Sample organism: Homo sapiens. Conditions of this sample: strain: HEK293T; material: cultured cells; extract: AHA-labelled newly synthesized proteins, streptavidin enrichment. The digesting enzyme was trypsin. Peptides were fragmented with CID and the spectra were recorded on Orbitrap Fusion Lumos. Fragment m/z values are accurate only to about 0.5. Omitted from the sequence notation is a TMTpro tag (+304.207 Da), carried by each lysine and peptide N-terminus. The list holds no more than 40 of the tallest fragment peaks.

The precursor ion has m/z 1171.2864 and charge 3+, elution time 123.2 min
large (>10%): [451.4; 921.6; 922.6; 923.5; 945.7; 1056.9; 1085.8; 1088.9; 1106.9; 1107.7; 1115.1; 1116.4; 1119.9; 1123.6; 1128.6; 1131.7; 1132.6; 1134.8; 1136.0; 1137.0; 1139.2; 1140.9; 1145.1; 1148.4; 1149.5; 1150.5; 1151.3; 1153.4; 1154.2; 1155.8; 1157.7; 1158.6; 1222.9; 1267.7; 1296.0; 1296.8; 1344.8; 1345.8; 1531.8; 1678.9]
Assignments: y1 +K (451.4), y5 (921.6), y8 +TAE (1222.9), y18++ (1157.7), b10 (1344.8), b18++ (1088.9), b19++ +L (1145.1), b22++ +TAE (1296.0), b10 M+1 (1345.8)
Top candidate: GETHQGIGLFPSNFVTADLTAEPEMIK selected as M+1, probability 0.40 or GETHQ[Deamidated]GIGLFPSNFVTADLTAEPEMIK, probability 0.15 or GETHQGIGLFPSN[Deamidated]FVTADLTAEPEMIK, probability 0.05